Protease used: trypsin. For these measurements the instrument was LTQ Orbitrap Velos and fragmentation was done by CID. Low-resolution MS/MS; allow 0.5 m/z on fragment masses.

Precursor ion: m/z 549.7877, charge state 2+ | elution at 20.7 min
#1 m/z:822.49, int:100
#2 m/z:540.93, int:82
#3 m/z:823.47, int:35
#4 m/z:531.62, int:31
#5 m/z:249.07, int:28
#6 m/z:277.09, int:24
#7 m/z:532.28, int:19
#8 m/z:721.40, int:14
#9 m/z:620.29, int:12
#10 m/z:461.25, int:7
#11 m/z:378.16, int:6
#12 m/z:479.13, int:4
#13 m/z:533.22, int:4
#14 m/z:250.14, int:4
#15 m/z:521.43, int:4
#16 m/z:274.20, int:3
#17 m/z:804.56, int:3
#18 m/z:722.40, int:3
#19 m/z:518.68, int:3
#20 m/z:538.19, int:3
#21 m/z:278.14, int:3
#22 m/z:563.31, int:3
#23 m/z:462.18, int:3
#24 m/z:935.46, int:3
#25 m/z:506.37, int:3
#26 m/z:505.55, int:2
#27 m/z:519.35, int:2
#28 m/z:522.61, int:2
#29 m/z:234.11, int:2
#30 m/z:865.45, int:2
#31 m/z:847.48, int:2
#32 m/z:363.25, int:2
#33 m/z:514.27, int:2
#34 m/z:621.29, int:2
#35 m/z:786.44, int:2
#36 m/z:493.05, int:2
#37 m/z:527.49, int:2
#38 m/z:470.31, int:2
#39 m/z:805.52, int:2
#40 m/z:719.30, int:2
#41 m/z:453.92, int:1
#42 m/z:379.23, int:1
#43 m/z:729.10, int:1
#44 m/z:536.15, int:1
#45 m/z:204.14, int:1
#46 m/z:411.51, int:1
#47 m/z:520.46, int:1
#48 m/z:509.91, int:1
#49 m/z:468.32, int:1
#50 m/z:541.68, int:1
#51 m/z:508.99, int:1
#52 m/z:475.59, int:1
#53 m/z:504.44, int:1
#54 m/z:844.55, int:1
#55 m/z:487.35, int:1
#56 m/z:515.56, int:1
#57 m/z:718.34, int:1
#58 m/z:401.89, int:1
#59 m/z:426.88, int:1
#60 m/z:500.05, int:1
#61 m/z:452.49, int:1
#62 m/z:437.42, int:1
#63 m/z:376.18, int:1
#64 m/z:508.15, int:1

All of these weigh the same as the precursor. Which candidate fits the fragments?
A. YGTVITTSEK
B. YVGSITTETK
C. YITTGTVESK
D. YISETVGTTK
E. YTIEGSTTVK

YITTGTVESK, option C.

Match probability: 99%
Fragment matches:
| m/z | ion |
|---|---|
| 234.11 | y2 |
| 249.07 | a2 |
| 277.09 | b2 |
| 363.25 | y3 |
| 378.16 | b3 |
| 379.23 | b3+i |
| 461.25 | b4-H2O |
| 479.13 | b4 |
| 540.93 | precursor-H2O^2 |
| 563.31 | y5 |
| 620.29 | y6 |
| 621.29 | y6+i |
| 721.40 | y7 |
| 722.40 | y7+i |
| 822.49 | y8 |
| 823.47 | y8+i |
| 847.48 | b8-H2O |
| 865.45 | b8 |
| 935.46 | y9 |